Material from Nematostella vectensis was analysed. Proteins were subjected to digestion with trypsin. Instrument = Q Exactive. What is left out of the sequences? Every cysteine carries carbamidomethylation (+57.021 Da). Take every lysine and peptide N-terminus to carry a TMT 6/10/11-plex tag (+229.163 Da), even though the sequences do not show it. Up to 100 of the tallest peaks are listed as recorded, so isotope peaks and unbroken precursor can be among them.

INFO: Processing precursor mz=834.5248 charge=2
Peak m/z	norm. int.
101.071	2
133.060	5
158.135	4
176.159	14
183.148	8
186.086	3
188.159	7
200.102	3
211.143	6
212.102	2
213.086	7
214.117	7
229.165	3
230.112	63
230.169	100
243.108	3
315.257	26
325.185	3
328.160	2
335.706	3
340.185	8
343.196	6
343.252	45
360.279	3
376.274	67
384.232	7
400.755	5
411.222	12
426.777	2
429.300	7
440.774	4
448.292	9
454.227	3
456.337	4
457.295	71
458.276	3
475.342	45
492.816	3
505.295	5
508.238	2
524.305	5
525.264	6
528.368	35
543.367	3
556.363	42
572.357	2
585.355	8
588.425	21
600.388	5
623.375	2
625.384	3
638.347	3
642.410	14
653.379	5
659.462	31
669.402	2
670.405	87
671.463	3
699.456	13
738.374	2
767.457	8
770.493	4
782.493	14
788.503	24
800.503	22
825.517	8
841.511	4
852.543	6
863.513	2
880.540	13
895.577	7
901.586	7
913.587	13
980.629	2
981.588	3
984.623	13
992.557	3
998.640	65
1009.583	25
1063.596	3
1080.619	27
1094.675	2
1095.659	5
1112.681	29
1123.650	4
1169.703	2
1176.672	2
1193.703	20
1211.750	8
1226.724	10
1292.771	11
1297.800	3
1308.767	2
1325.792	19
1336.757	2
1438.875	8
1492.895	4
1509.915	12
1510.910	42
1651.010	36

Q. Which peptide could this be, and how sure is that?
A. LNVNPIEAIVK (almost certain, 99%)

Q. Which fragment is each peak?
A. y1 (376.27), y2 (475.34), y3 (588.43), y4 (659.46), y5 (788.50), y6 (901.59), y7 (998.64), y8 (1112.68), y9 (1211.75), y10 (1325.79), b1 (343.25), b2 (457.30), b3 (556.36), b4 (670.41), b5 (767.46), b6 (880.54), b7 (1009.58), b8 (1080.62), b9 (1193.70), b10 (1292.77), y5-H2O (770.49), y7-H2O (980.63), y8-H2O (1094.68), y8-NH3 (1095.66), y10-NH3 (1308.77), b4-NH3 (653.38), b6-NH3 (863.51), b7-NH3 (992.56), b8-NH3 (1063.60), b9-NH3 (1176.67), a1 (315.26), a2 (429.30), a3 (528.37), a4 (642.41), a6 (852.54), a7 (981.59), precursor-H2O^2 (825.52), internal PI-CO (183.15), internal PI (211.14), internal NP (212.10), internal NV (214.12), internal NPI (325.19), internal NVN (328.16), internal PIE (340.19), internal PIEA (411.22), internal NPIE (454.23), internal PIEAI (524.31), internal PIEAIV (623.38), intact tag (230.17)

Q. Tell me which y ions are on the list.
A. y1, y2, y3, y4, y5, y6, y7, y8, y9 and y10.

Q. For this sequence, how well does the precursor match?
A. Theoretical m/z 834.5266; mass error -2.2 ppm.

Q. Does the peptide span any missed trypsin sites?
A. None.

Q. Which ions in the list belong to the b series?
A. b1, b2, b3, b4, b5, b6, b7, b8, b9 and b10.